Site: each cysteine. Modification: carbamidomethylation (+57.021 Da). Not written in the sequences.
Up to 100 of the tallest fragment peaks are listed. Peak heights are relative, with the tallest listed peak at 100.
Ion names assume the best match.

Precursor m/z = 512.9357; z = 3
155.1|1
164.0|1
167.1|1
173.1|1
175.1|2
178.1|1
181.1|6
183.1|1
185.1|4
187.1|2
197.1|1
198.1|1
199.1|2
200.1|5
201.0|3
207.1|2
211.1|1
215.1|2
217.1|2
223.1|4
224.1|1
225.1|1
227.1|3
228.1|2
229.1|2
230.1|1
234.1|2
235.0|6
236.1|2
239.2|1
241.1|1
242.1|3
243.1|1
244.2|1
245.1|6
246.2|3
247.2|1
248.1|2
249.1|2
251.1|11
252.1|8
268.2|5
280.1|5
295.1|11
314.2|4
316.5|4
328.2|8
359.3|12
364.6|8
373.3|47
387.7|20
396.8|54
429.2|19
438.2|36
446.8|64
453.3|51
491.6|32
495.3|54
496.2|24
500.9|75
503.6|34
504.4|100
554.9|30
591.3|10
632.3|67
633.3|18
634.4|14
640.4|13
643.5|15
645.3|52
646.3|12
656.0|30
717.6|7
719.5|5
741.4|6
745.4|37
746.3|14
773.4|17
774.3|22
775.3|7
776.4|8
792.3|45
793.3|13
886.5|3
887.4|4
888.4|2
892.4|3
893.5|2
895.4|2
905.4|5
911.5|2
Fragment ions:
y1 181.1
b2-NH3 235.0
y2 328.2
b7(2+) 373.3
y6-H2O(2+) 387.7
y6(2+) 396.8
y3 429.2
b8(2+) 446.8
y7(2+) 453.3
b9-H2O(2+) 495.3
b9(2+) 504.4
b10(2+) 554.9
b6 632.3
b6 M+1 633.3
y11(2+) 643.5
y5 645.3
y5 M+1 646.3
b7 745.4
b7 M+1 746.3
y6-H2O 774.3
y6 792.3
y6 M+1 793.3
y7-H2O 887.4
y7-H2O M+1 888.4
b8 892.4
b8 M+1 893.5
y7 905.4
Call: NHPGLLLM[Oxidation]DTTFR[Label:13C(6)], 0.99
PTMs: oxidation on M8 and a heavy SILAC label on R13 | Chemical formula: C61[13C]6H107N19O20S | Theoretical neutral mass: 1535.7862 Da | Precursor error: -0.6 ppm | Backbone bonds with an ion: 8 of 12 | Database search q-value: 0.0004 | Source protein: Pyruvate carboxylase, mitochondrial (PC, P11498) | Taxon: Homo sapiens | Order not fixed by the main ion series: N1-H2, P3-L6

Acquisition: The sample was obtained from Homo sapiens. The sample: strain: 293T; material: cell lysate; extract: streptavidin affinity purification. Digestion protease: trypsin. The spectra were recorded on LTQ Orbitrap Velos. Fragment tolerance: 0.5 m/z.